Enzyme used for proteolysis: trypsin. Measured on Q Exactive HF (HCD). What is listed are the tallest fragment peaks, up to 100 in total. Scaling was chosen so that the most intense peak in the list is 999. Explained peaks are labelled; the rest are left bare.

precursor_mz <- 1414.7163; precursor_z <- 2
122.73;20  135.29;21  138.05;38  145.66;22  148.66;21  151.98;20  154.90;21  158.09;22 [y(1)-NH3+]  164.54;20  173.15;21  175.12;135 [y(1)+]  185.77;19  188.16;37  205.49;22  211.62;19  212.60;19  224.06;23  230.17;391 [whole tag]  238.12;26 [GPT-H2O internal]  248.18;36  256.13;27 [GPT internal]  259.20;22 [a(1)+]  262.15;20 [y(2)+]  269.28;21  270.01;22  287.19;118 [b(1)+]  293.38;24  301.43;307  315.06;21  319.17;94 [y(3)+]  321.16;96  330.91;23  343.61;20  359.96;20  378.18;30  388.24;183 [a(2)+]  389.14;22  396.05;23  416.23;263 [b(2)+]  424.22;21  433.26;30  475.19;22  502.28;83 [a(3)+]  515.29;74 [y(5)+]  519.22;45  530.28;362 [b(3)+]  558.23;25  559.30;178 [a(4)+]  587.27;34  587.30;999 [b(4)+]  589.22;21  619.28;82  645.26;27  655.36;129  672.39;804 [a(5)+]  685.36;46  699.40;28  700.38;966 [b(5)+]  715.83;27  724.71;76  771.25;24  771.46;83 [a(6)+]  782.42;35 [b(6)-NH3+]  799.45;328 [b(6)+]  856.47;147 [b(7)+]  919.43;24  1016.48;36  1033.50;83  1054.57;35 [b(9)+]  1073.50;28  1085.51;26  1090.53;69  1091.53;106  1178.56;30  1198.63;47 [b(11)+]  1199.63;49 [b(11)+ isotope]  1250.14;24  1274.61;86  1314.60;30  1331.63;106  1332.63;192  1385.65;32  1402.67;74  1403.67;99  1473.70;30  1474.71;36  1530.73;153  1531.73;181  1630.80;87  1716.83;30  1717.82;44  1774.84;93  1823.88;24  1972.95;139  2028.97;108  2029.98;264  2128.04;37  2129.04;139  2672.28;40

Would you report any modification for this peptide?
Yes. What should be reported: a TMT 6/10/11-plex tag on the N-terminus.

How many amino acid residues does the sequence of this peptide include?
It has 30 residues.

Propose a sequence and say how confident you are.
1. [TMT6plex]-GENGIVGPTGSVGAAGPSGPNGPPGPVGSR (0.90)

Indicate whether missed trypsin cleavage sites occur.
None.

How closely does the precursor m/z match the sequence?
The calculated m/z equals 1414.7281; accordingly, the error equals -8.3 ppm.